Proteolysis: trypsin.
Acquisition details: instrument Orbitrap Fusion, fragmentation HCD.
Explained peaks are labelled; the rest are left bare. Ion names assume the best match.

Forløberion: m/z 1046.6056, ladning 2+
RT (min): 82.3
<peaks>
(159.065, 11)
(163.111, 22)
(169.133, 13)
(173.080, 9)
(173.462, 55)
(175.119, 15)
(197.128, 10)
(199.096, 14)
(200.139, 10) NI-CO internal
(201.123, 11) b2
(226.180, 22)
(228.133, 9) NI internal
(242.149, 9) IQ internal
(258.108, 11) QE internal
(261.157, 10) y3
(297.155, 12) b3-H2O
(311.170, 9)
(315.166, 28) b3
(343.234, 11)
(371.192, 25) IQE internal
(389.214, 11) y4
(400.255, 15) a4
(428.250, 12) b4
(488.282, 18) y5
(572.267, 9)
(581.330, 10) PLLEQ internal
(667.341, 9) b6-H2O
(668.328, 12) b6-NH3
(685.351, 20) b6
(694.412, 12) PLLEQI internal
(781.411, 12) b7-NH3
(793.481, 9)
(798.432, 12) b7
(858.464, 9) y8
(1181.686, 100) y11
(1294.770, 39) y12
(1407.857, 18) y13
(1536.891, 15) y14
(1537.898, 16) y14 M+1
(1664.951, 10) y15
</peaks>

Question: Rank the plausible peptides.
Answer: ISNIQEILPLLEQIVQGGK (confidence 99%)

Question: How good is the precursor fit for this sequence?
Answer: The mass error is +1.3 ppm, as the calculated m/z is 1046.6043.

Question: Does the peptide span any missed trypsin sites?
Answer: There are none.

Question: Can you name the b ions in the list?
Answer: b2, b3, b4, b6 and b7.